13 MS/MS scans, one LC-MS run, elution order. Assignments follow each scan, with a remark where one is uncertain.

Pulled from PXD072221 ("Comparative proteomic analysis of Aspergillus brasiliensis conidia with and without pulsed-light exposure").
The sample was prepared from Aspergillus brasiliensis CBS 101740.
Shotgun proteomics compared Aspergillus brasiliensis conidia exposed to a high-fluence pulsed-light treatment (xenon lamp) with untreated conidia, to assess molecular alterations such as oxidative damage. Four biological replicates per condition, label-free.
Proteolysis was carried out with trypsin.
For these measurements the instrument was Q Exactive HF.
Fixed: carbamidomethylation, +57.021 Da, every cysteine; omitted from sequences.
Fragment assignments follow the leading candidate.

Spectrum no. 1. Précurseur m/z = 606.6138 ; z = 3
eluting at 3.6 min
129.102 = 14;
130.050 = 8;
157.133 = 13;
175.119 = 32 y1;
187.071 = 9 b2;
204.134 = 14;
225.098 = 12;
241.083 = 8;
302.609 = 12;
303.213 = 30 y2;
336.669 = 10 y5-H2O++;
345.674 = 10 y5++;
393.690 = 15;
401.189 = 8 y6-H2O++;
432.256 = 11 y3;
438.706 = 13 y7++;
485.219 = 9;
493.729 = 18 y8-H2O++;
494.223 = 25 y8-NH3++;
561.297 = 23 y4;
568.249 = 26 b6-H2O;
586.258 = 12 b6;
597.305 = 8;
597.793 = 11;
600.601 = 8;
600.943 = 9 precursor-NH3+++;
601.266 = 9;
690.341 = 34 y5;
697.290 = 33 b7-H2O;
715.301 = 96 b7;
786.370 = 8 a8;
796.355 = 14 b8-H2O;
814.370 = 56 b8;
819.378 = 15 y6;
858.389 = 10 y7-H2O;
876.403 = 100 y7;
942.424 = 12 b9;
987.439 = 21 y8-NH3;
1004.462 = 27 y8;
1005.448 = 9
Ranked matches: {"EGGRGD[+14.0157]EVQGEEEEKR": "low", "EGGR[+14.0157]GDEVQGEEEEKR": "very low", "E[+14.0157]GGRGDEVQGEEEEKR": "very low"}
The fragments leave the site open.
Species: Aspergillus brasiliensis

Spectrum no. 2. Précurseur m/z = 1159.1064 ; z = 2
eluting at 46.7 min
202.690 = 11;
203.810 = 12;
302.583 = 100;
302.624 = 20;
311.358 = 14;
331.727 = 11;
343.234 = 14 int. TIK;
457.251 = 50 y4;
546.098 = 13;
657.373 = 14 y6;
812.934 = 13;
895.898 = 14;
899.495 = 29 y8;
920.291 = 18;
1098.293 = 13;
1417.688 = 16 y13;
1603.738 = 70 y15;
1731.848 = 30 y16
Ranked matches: {"VTGITIKGENTTSDEISIPNAR as its M+1 isotope": "high"}
Molecular formula: C97H166N28O37; Calculated mass: 2315.1969 Da; Cleavages seen: 6 of 21; Species: Aspergillus brasiliensis

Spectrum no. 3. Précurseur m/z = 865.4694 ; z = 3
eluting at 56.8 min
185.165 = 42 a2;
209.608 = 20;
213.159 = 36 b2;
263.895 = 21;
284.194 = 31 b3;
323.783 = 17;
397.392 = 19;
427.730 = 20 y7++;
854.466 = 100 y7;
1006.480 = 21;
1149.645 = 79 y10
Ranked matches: {"LVAMTETGDVKQGLPVVPQGHLFR as its M+2 isotope": "low", "LVAMTETGDVKQ[+0.9840]GLPVVPQGHLFR as its M+1 isotope": "very low"}
The extra dalton could be deamidation or an isotope peak.

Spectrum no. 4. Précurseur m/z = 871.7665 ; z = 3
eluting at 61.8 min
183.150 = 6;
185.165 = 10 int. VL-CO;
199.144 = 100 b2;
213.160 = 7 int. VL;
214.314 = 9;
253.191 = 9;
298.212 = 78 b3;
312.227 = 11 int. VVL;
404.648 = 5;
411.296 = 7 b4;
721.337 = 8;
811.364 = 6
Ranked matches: {"VVVLDMGRIVECGN[+0.9840]PHTLLCSDK": "low", "VVVLDMGRIVECGNPHTLLCSDK as its M+1 isotope": "very low"}
The extra dalton could be deamidation or an isotope peak.

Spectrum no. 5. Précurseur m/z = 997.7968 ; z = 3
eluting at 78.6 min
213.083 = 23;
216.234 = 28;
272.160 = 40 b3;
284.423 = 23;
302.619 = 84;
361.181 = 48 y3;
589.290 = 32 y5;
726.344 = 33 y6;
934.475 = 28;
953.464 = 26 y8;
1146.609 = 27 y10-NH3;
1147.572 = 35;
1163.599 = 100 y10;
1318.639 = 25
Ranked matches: {"SALAQEEAEEFSGEFSDPINIHLDGER as its M+1 isotope": "low"}

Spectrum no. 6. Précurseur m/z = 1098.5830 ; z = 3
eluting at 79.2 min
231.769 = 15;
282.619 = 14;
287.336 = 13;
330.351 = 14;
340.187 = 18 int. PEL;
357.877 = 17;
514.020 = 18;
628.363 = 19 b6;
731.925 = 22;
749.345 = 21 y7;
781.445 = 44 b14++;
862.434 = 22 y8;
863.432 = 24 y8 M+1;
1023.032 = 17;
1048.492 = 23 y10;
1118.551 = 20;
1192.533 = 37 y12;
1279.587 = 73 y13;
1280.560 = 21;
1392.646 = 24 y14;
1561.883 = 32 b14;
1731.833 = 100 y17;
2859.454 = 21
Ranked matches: {"KLSEAVLEKIHDVVPELLSGSADLTGSNNTR as its M+1 isotope": "high"}
Molecular formula: C141H238N40O50; Calculated mass: 3291.7310 Da; Cleavages seen: 8 of 30; Species: Aspergillus brasiliensis

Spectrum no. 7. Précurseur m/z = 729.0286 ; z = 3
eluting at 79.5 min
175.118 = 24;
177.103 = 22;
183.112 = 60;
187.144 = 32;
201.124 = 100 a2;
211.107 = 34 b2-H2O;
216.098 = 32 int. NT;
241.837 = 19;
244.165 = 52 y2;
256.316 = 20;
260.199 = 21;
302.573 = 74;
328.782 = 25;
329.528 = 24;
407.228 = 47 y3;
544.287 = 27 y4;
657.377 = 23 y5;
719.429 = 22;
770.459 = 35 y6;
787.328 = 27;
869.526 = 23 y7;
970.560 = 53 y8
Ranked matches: {"EVNTSGFEDSFTVLLHYPK as its M+2 isotope": "high"}
Molecular formula: C100H147N23O32; Calculated mass: 2182.0582 Da; Cleavages seen: 7 of 18; Species: Aspergillus brasiliensis

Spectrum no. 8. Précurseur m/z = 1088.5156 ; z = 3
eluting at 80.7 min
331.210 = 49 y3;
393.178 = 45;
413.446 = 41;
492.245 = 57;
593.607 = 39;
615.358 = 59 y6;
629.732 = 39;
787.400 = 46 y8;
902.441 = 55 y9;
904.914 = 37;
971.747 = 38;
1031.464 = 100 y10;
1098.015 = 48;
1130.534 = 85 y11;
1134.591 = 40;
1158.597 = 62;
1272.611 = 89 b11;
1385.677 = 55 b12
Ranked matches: {"DLTRPFQEGIDLM[+15.9949]VN[+0.9840]GSGWVEDGDGNIVGR": "low", "DLTRPFQEGIDLM[+15.9949]VNGSGWVEDGDGNIVGR as its M+1 isotope": "very low"}
The extra dalton could be deamidation or an isotope peak.

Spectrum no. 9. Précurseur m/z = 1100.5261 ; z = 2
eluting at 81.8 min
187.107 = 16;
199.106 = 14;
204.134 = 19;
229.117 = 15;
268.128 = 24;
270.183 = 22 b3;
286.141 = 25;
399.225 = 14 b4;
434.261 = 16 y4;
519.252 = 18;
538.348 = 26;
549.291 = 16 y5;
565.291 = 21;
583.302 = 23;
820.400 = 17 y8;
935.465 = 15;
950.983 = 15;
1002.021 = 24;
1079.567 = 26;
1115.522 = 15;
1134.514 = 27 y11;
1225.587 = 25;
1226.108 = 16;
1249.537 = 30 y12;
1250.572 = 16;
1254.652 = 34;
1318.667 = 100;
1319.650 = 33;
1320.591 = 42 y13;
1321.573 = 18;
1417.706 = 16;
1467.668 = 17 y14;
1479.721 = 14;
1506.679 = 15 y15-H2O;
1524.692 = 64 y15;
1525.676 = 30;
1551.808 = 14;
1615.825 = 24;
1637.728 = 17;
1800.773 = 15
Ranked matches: {"GLVEYLGFADQADEAADSLSK as its M+1 isotope": "very high"}
Molecular formula: C96H147N23O36; Calculated mass: 2198.0379 Da; Cleavages seen: 10 of 20; Species: Aspergillus brasiliensis

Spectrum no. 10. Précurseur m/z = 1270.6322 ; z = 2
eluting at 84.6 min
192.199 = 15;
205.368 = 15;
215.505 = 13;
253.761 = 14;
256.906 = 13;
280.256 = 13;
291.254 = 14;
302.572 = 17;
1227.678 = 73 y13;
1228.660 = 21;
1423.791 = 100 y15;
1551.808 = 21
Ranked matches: {"DNWADWSLQPVPSGGGAATLELVR as its M+1 isotope": "low"}

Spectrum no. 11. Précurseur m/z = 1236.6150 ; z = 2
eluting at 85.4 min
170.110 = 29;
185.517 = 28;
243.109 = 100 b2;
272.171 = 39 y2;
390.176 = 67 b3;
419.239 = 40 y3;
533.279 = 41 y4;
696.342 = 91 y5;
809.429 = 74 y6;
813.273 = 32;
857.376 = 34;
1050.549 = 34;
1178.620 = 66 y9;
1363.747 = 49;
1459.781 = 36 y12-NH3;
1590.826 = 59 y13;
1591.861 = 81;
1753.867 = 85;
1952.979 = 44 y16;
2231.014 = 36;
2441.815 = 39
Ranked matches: {"NQFEAQYNNAIQQLLYNFPR as its M+1 isotope": "very high"}
Molecular formula: C112H163N31O33; Calculated mass: 2470.2030 Da; Cleavages seen: 10 of 19; Species: Aspergillus brasiliensis

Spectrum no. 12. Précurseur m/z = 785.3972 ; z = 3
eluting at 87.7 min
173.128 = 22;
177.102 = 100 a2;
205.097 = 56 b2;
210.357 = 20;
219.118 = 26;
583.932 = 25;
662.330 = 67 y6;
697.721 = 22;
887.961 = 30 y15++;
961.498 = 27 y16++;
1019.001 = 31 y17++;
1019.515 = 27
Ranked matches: {"GFLDFADW[+15.9949]LIRGWVPTESTK": "very low", "GFLDFADWLIRGW[+15.9949]VPTESTK": "very low"}
The fragments leave the site open.

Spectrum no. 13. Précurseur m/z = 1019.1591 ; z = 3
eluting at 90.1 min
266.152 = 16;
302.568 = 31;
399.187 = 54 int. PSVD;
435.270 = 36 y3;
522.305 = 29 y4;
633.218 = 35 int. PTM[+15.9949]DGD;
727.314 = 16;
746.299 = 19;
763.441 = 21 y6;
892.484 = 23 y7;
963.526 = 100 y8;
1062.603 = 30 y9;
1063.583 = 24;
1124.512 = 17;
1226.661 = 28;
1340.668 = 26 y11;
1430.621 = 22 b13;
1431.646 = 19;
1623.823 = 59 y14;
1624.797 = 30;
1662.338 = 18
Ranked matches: {"VDLLEDPTM[+15.9949]DGDIPSVDYVAEQLSFLR as its M+2 isotope": "high"}
Molecular formula: C134H209N31O48S; Calculated mass: 3052.4587 Da; Cleavages seen: 8 of 26; Species: Aspergillus brasiliensis